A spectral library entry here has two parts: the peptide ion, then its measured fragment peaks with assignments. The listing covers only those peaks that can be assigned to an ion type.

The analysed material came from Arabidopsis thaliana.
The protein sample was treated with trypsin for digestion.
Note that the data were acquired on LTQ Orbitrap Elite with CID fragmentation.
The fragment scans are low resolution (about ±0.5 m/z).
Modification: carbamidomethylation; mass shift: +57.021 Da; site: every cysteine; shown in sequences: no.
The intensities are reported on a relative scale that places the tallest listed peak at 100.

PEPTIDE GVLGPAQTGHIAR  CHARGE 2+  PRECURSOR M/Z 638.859
246.5 2 y2
252.6 4 b3-H2O
327.4 6 b4
460.2 8 b10++
476.0 40 y9++
504.4 73 y10++
561.1 100 y11++
623.6 6 b7
630.1 28 parent-H2O++
654.8 9 y6
724.8 6 b8
782.7 14 y7
950.6 67 y9
951.5 4 y9 iso1
1007.8 19 y10
Posterior probability: 99%

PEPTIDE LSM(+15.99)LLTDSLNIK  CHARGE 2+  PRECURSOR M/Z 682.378
374.4 21 y3
433.5 14 a4
443.6 12 y8-H2O++ or b4-H2O
461.4 12 b4
556.6 21 y5-H2O or b5-H2O
573.5 17 y10-H2O++
574.6 64 y5 or b5
582.6 67 y10++
626.2 27 y11++
657.6 14 b6-H2O
673.7 92 parent-H2O++
689.6 62 y6
790.7 100 y7
859.6 10 b8-H2O
903.8 62 y8
1016.8 31 y9
1163.8 14 y10
1200.8 6 b11-NH3
Posterior probability: 99%